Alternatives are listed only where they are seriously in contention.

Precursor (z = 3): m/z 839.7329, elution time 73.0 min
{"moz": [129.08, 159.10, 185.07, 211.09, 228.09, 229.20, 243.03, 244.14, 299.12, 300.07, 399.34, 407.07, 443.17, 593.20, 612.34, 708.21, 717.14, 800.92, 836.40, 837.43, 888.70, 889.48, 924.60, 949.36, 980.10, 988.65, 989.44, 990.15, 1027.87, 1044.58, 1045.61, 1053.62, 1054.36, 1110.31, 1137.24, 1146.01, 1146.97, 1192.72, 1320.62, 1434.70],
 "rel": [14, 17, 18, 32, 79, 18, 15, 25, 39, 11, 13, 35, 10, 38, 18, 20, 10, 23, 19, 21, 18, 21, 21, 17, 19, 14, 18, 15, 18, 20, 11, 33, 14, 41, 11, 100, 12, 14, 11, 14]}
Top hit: VQALEEANNDLENKIQDWYD[Dehydrated]K 0.90
Modified residues: dehydration on D20 | Chemical formula: C110H165N29O39 | Calculated mass: 2516.1819 Da | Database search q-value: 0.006 | Species: Homo sapiens
Annotated peaks: y1-H2O at 129.08, imm(W) at 159.10, b2-NH3 at 211.09, b2 at 228.09, y2 at 244.14, b3 at 299.12, y3 at 407.07, y4 at 593.20, y5 at 708.21, y11^2+ at 717.14, y6 at 836.40, b8-H2O at 837.43, y14^2+ at 888.70, y15^2+ at 924.60, y7 at 949.36, y16-H2O^2+ at 980.10, y16^2+ at 989.44, y17-H2O^2+ at 1044.58, y17^2+ at 1053.62, y18^2+ at 1110.31, y19^2+ at 1146.01, y10 at 1320.62

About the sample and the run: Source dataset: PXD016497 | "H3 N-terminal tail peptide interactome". The specimen is from Xenopus laevis. The sample: material: egg extract; extract: biotinylated H3.3 N-terminal tail peptide pull-down, streptavidin beads. The sample was digested using trypsin. Fragmentation: HCD; instrument: Orbitrap Fusion. Expect fragment mass errors of up to 0.5 m/z.